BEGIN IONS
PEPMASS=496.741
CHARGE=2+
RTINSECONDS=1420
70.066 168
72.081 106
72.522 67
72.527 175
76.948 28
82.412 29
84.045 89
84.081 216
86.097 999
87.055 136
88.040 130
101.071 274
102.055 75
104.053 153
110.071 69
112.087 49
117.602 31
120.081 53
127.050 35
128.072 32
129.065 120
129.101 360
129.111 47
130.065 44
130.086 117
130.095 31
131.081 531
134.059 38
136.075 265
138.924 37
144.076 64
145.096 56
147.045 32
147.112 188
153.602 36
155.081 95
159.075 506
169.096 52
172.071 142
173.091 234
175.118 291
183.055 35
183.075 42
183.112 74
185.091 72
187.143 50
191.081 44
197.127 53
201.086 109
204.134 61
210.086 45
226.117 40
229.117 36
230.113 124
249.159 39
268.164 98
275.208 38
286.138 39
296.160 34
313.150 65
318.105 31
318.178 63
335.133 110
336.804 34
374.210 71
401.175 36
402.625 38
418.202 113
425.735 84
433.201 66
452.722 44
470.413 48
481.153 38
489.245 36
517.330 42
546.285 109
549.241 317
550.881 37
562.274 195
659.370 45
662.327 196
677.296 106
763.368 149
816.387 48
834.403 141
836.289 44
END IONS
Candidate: SAATLMNER - 0.99
Backbone bonds with an ion: 6 of 8
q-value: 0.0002
Organism: Nitrospira moscoviensis
Precursor neutral mass: 991.467 Da
Order not shown by the fragments: S1-A2, N7-E8
Interpreted peaks:
* 86.097 = imm(L/I)
* 131.081 = a2
* 159.075 = b2
* 549.241 = y4
* 175.118 = y1
* 662.327 = y5
* 104.053 = imm(M)
* 763.368 = y6
* 834.403 = y7
* 87.055 = imm(N)
* 230.113 = b3
* 418.202 = y3
* 84.045 = imm(E-H2O)
* 102.055 = imm(E)
* 313.150 = b4-H2O
* 112.087 = imm(R-NH3)
* 401.175 = y3-NH3

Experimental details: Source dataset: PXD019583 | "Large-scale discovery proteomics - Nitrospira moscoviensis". Taxon: Nitrospira moscoviensis. Conditions of this sample: run type: fraction series; strain: M-1; genome: NZ_CP011801.1; material: cells; medium: NOB mineral salts medium with nitrite; setting: membrane bioreactor, steady state; extract: soluble protein fraction, high pH reversed-phase fractionated; fraction: high pH fraction 2. Peptides were produced with trypsin as the protease. The instrument used was Q Exactive.